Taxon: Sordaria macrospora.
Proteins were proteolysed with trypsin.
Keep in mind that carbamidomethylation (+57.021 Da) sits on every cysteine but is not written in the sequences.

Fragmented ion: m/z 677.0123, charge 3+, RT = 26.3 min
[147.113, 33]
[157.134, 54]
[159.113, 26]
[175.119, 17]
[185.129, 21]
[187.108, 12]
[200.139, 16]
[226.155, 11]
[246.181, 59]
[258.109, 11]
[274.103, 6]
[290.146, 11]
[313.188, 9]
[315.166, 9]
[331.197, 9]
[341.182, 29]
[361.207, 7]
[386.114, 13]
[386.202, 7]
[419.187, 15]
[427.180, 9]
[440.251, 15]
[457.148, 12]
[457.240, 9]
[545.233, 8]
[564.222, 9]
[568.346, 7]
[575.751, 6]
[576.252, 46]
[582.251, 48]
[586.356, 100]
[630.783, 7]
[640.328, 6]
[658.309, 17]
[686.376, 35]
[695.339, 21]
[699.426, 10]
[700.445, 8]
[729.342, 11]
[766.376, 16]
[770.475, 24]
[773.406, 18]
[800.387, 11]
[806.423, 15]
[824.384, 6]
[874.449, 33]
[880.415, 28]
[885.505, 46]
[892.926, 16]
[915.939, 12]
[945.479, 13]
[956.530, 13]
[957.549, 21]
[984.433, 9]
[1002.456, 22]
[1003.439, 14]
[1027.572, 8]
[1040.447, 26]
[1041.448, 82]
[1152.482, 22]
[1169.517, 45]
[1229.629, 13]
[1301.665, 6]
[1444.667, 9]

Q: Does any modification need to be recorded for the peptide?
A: No modification to report.

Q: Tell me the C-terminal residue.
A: K (lysine).

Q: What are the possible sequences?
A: AKDAANSAASDAADALPKDVK 99%

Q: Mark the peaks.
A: y_1 at 147.113, b_2 at 200.139, y_2 at 246.181, internal DAA at 258.109, internal ASD at 274.103, b_3 at 315.166, internal PKD at 341.182, y_3 at 361.207, b_4 at 386.202, internal PKDV at 440.251, b_5 at 457.240, y_5-H2O at 568.346, y_5 at 586.356, b_7 at 658.309, y_6 at 699.426, b_8 at 729.342, y_7 at 770.475, b_9 at 800.387, y_8 at 885.505, y_9 at 956.530, b_11-H2O at 984.433, b_11 at 1002.456, y_10 at 1027.572, y_12 at 1229.629
Further peaks fit a co-eluting peptide: AIQCNAIYEDR [z=2] - y_1 at 175.119, b_2 at 185.129, y_2 at 290.146, b_3 at 313.188, y_3 at 419.187, y_4 at 582.251, y_5 at 695.339, y_6 at 766.376, y_7 at 880.415, y_8 at 1040.447